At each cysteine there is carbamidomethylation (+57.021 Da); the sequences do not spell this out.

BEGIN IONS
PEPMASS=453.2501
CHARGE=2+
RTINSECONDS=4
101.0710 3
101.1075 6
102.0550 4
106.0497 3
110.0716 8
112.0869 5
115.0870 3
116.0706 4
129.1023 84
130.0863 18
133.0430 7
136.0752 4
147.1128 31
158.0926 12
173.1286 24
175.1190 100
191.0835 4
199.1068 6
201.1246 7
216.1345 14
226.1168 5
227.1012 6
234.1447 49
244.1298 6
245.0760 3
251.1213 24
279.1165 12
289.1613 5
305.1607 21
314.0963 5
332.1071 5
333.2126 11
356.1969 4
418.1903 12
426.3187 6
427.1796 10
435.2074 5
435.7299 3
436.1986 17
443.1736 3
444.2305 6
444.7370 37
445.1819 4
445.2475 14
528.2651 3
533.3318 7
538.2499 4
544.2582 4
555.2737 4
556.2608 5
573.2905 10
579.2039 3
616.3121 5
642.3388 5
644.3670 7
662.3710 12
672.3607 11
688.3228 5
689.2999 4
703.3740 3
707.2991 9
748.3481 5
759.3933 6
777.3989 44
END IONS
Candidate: KDESLVSK, 99%
Calculated mass: 904.4866 Da
Bonds covered: 6 of 7
Protein's organism: Homo sapiens
Neutral mass: 904.486 Da
Matched peaks: 129.10 is y1-H2O, 234.14 is y2, 777.40 is y7, 444.74 is p-NH3++, 147.11 is y1, 130.09 is y1-NH3, 216.13 is a2, 662.37 is y6, 672.36 is b6, 333.21 is y3, 573.29 is b5, 533.33 is y5, 644.37 is y6-H2O, 759.39 is b7, 227.10 is b2-NH3, 244.13 is b2, 101.11 is a1, 332.11 is DES internal, 314.10 is DES-H2O internal, 556.26 is b5-NH3, 226.12 is b2-H2O, 555.27 is b5-H2O, 102.06 is Imm-E, 443.17 is b4-NH3

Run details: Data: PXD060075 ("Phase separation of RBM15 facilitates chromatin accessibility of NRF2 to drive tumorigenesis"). organism=Homo sapiens. Enzyme: trypsin. Fragmentation was carried out by HCD, with Q Exactive as the instrument.